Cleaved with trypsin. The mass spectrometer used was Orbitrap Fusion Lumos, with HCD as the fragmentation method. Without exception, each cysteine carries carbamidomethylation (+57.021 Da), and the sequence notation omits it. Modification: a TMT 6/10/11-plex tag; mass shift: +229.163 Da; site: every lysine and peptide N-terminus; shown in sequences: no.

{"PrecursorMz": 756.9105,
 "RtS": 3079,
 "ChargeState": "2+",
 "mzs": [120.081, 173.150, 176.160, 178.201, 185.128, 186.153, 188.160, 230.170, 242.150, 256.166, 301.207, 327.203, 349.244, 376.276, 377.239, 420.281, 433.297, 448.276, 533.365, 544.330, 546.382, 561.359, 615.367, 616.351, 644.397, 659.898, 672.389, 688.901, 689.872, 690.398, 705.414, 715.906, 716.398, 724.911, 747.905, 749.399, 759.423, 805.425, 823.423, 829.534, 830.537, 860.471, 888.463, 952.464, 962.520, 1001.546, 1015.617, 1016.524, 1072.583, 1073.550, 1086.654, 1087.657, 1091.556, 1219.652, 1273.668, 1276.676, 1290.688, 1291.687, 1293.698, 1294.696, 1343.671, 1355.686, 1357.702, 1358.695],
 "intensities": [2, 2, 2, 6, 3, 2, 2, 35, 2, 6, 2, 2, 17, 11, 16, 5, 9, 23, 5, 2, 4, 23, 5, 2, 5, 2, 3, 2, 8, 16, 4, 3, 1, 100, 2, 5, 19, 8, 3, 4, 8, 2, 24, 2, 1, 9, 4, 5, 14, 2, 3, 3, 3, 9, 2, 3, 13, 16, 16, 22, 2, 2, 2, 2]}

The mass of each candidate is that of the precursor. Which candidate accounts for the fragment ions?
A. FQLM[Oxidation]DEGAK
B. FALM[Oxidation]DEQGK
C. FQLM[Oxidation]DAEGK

FALM[Oxidation]DEQGK (B). Matched b and y ion counts: 2 for A, 9 for B and 3 for C.

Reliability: very high
Labelled peaks:
mz,ion
376.28,y1 +K
433.30,y2 +G
690.40,y4 +EQ
805.43,y5 +D
377.24,b1 +F
448.28,b2 +A
561.36,b3 +L
823.42,b5 +M[Oxidation]D
952.46,b6 +E
544.33,y3-NH3
672.39,y4-H2O
888.46,y6-CH4SO
1001.55,y7-CH4SO
1072.58,y8-CH4SO
644.40,b4-CH4SO
759.42,b5-CH4SO
1016.52,b7-CH4SO
1073.55,b8-CH4SO
349.24,a1
420.28,a2
533.37,a3
724.91,parent-CH4SO^2
747.91,parent-H2O^2
120.08,immonium F
230.17,cleaved tag